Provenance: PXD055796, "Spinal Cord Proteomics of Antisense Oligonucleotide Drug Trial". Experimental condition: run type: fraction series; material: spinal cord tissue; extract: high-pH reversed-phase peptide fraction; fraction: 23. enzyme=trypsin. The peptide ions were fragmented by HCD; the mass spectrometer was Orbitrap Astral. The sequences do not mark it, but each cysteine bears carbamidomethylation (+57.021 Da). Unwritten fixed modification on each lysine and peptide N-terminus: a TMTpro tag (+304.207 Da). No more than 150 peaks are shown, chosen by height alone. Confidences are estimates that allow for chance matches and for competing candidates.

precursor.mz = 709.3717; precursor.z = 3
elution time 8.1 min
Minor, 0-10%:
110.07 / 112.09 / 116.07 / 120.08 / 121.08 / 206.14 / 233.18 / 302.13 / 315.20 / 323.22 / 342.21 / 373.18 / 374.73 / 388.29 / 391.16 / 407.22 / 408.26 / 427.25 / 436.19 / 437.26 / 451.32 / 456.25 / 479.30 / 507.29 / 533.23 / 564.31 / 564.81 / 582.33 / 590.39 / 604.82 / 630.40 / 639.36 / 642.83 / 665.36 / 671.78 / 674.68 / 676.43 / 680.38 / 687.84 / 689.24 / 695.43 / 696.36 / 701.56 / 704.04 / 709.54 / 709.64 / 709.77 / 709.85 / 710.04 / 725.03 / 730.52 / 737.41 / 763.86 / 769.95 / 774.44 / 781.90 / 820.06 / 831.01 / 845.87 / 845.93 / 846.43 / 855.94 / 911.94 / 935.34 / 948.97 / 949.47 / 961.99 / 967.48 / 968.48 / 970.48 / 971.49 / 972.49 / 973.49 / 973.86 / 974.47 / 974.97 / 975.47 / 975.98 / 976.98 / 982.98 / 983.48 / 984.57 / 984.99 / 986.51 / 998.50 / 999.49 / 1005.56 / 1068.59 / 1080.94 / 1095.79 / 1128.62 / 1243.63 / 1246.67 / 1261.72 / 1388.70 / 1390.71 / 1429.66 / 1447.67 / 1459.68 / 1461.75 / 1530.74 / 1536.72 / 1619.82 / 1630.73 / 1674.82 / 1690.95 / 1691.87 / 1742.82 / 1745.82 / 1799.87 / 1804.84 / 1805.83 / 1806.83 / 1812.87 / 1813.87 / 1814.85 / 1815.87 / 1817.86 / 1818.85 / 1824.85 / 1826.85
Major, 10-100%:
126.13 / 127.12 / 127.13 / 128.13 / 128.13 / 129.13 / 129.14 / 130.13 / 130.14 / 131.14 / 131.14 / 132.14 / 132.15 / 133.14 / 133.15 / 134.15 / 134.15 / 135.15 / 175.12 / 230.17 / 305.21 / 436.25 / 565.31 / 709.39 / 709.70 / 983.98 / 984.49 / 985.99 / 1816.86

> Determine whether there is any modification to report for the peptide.
No, none to report.

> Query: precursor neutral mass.
2125.093 Da, from (m/z − 1.00728) × 3.

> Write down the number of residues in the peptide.
Peptide length = 13 residues.

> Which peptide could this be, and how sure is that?
MAGTAFDFENMKR [99%]

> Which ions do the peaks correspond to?
175.12 y1 | 1128.62 y6 | 564.81 y6^2+ | 1243.63 y7 | 1390.71 y8 | 1461.75 y9 | 781.90 y10^2+ | 1619.82 y11 | 845.93 y12^2+ | 436.25 b1 | 507.29 b2 | 564.31 b3 | 665.36 b4 | 998.50 b7 | 590.39 y2-NH3 | 408.26 a1 | 479.30 a2 | 112.09 imm R-NH3 | 120.08 imm F | 305.21 intact tag | 126.13 tag reporter | 127.12 tag reporter | 127.13 tag reporter | 128.13 tag reporter | 128.13 tag reporter | 129.13 tag reporter | 129.14 tag reporter | 130.13 tag reporter | 130.14 tag reporter | 131.14 tag reporter | 131.14 tag reporter | 132.14 tag reporter | 132.15 tag reporter | 133.14 tag reporter | 133.15 tag reporter | 134.15 tag reporter | 134.15 tag reporter | 135.15 tag reporter | 437.26 b1 M+1 | 999.49 b7 M+1

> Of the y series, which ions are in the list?
y1, y6, y7, y8, y9, y10, y11 and y12.

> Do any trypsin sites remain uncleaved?
1 missed, following K12.